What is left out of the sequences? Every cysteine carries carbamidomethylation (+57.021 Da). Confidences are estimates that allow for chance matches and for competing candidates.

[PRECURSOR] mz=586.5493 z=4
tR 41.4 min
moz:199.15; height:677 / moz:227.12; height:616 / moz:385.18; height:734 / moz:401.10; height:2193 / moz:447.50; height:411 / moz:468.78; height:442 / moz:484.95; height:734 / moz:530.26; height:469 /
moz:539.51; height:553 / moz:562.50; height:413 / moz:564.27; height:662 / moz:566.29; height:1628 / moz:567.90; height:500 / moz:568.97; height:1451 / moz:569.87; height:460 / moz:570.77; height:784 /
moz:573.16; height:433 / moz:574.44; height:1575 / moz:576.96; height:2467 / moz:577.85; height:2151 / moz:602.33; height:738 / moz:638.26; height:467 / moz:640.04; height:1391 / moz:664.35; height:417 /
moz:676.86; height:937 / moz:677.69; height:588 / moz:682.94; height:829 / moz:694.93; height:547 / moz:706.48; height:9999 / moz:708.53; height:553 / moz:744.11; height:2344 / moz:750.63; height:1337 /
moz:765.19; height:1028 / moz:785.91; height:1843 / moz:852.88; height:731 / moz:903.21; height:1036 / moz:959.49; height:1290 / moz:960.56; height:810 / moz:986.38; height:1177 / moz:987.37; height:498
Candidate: ILAQITGTEHLTESENDN(deam)TKK (confidence 40%); alternatively ILAQITGTEHLTESEN(deam)DNTKK (confidence 35%)
The peaks do not settle the modification site.
Precursor neutral mass: 2342.168 Da
Annotated peaks for the leading candidate: y8^2 at 468.78; y15^3 at 568.97; y16^2 at 903.21; y17^2 at 959.49; y18^3 at 682.94; y19^3 at 706.48; y20^3 at 744.11; b2 at 227.12; b5 at 539.51; a2 at 199.15; b12^2 or y17^3 at 640.04

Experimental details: Proteolysis was carried out with trypsin. Frag. method: CID. Fragment masses are of low resolution, good to about 0.5 m/z.